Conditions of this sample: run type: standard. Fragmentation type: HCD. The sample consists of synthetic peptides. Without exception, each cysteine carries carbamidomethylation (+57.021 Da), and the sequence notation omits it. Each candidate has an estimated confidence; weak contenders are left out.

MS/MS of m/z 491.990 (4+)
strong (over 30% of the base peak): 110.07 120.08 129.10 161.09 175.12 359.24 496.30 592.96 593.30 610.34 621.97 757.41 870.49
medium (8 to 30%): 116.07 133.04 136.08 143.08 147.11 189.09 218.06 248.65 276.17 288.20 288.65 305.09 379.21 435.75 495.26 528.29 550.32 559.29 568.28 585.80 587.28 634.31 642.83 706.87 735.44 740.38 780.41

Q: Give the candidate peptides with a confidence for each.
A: TSGCFKNDGQLFNHALR
Conf.: 99%
Runners-up: none in contention

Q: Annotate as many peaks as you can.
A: 120.08 imm(F), 757.41 y6+, 610.34 y5+, 161.09 a2+, 359.24 y3+, 496.30 y4+, 870.49 y7+, 175.12 y1+, 110.07 imm(H), 621.97 y16+++, 592.96 y15+++, 189.09 b2+, 248.65 y4++, 379.21 y6++, 706.87 y12++, 218.06 internal GC, 642.83 y11++, 435.75 y7++, 133.04 imm(C(cam)), 305.09 internal SGC, 528.29 y9++, 740.38 y6-NH3+, 780.41 y13++, 288.20 y2+, 276.17 internal FK, 634.31 y11-NH3++, 585.80 y10++

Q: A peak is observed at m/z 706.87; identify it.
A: The identity of the m/z 706.87 peak is y12++: the last 12 residues (KNDGQLFNHALR), charge 2+.

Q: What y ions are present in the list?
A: y1, y2, y3, y4, y5, y6, y7, y9, y10, y11, y12, y13, y15 and y16.

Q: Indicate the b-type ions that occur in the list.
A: b2.